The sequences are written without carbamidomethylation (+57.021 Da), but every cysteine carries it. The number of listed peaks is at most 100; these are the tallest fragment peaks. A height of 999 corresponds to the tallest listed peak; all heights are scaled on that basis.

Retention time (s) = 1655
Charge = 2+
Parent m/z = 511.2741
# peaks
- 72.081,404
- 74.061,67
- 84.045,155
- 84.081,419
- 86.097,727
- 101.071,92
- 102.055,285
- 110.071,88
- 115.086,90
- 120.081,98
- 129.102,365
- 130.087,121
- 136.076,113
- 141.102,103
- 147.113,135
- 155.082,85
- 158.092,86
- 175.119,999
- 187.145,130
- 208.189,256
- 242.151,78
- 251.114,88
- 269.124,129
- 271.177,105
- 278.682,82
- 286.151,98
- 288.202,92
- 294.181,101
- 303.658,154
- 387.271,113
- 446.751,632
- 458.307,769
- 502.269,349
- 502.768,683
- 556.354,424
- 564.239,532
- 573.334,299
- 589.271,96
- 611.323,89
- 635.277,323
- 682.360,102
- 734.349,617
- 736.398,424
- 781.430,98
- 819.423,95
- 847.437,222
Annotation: y(1) at 175.119; y(2) at 288.202; y(3) at 387.271; y(4) at 458.307; y(5) at 573.334; y(6) at 736.398; y(7)++ at 446.751; b(2) at 286.151; b(4) at 564.239; b(5) at 635.277; b(6) at 734.349; b(7) at 847.437; y(1)-NH3 at 158.092; y(2)-NH3 at 271.177; b(2)-NH3 at 269.124; a(1) at 102.055; prec-H2O++ at 502.269; Imm-V at 72.081; Imm-E-H2O at 84.045; Imm-L/I at 86.097; Imm-Y at 136.076
Likeliest peptide: ERYDAVIR
Reliability: very high, 98%
Lower-ranked matches: none
Modifications: none
Formula: C44H72N14O14
Monoisotopic mass: 1020.5352 Da
Error: -1.6 ppm
Neutral mass: 1020.534 Da
Order not shown by the fragments: none

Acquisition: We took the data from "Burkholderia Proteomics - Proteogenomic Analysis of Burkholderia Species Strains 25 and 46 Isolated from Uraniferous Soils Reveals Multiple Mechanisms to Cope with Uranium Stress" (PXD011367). Sample source (organism): Burkholderia sp. H5.7(2011). The proteins underwent trypsin digestion. Analysis was carried out on Q Exactive.